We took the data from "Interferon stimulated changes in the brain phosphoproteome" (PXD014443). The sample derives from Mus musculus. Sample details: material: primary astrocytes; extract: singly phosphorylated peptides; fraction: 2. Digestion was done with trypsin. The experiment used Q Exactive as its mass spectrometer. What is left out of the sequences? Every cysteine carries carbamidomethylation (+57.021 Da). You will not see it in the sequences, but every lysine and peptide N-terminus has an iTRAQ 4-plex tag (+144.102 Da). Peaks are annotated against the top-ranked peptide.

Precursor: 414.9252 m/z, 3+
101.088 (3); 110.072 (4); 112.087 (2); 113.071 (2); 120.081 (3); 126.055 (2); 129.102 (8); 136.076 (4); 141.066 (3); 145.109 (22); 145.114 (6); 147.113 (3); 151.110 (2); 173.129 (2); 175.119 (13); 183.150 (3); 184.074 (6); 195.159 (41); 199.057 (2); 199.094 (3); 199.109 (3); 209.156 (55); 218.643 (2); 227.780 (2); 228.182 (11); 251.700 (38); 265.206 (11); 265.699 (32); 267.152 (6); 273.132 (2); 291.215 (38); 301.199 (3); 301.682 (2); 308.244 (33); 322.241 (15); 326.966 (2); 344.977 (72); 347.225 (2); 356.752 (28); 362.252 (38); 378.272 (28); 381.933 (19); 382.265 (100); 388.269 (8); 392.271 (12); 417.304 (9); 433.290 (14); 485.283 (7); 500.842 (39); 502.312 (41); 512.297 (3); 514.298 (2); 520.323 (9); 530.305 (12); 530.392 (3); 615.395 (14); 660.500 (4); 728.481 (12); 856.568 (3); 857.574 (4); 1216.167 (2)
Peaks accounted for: 145.109 [tag ion]; 209.156 [b(1)++]; 265.699 [b(2)++]; 291.215 [y(1)]; 322.241 [b(3)++]; 356.752 [b(4)-H3PO4++]; 362.252 [y(2)]; 382.265 [precursor-H3PO4+++]; 392.271 [b(5)-H3PO4++]; 417.304 [b(1)]; 433.290 [y(3)]; 502.312 [y(4)-H3PO4]; 530.392 [b(2)]; 615.395 [y(5)-H3PO4]; 728.481 [y(6)-H3PO4]
Assignment: KLLS[Phospho]AAK
Certainty: 0.99
Runners-up: none found
Calculated mass: 1241.7474 Da; Mass error: +5.1 ppm; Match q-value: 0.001; Protein: Talin-1 (Tln1, P26039); Protein positions: 855-861; Protein's organism: Mus musculus; Precursor neutral mass: 1241.754 Da; Order not shown by the fragments: none